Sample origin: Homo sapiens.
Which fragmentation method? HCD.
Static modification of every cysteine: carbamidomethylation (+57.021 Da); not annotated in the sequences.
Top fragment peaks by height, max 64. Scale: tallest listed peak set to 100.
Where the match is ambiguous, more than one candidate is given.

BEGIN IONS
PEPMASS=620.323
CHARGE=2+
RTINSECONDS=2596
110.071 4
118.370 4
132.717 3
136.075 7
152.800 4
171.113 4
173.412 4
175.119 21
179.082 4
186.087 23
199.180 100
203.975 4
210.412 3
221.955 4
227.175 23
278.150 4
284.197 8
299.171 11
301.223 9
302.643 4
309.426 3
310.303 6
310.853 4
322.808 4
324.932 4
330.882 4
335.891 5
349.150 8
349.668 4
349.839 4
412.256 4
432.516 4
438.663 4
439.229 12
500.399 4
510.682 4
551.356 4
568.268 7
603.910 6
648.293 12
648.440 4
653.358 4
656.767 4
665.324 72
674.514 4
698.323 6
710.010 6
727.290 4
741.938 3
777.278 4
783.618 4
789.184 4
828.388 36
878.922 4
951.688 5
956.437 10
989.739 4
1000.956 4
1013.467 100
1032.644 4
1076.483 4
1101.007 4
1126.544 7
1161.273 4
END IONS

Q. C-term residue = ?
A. That is arginine (R).

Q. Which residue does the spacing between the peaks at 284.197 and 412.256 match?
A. Measured gap 128.059 versus residue mass 128.059: a match to glutamine (Q).

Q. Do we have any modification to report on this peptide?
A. No, none to report.

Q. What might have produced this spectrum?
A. LIGQYPETYR (almost certain, 99%)

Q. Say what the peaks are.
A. {"136.075": "immonium Y", "171.113": "int IG", "175.119": "y1", "186.087": "int GQ", "199.180": "a2", "227.175": "b2", "284.197": "b3", "299.171": "int IGQ", "349.150": "int GQY", "412.256": "b4", "439.229": "y3", "568.268": "y4", "648.293": "y5-NH3", "665.324": "y5", "828.388": "y6", "956.437": "y7", "1013.467": "y8", "1126.544": "y9"}